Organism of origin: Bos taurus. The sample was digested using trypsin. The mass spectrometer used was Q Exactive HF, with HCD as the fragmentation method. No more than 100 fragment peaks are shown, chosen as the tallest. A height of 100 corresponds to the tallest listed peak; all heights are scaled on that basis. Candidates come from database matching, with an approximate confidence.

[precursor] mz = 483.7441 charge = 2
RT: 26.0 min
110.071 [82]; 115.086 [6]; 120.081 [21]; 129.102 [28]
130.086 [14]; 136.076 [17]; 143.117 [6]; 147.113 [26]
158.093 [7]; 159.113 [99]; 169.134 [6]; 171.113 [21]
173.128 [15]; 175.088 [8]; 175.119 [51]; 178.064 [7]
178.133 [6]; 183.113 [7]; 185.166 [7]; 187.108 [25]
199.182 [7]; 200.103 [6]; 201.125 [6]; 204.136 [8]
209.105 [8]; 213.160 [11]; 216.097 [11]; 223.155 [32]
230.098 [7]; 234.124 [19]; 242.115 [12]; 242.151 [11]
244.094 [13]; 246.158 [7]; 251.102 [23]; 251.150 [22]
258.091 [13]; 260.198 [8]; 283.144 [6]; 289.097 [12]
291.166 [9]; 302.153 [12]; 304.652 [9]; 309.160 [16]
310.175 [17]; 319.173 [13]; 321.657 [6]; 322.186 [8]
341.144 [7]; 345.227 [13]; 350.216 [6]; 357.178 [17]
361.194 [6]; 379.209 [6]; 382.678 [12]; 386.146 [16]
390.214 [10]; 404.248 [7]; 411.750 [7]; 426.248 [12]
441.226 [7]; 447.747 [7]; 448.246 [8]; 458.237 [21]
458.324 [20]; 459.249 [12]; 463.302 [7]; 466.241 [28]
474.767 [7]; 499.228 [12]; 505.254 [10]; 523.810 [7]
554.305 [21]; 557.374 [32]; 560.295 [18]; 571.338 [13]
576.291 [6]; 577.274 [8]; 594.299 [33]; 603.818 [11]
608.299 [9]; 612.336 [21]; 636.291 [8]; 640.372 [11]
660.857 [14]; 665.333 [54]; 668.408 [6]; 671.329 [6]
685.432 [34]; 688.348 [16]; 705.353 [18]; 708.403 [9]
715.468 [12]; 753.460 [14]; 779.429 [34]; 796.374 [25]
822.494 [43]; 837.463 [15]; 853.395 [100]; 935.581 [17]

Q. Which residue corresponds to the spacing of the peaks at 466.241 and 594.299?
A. The distance between the peaks is 128.058, which fits the residue mass of glutamine (Q), 128.059.

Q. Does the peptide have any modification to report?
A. No, nothing to report.

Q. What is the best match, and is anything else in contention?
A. IGMAQFGSR
ID confidence: firm
Alternative assignments: -

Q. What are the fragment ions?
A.
120.081: imm F
143.117: a2
158.093: y1-NH3
171.113: b2
175.119: y1
302.153: b3
319.173: y3
466.241: y4
576.291: y5-H2O
577.274: y5-NH3
594.299: y5
665.333: y6
796.374: y7
853.395: y8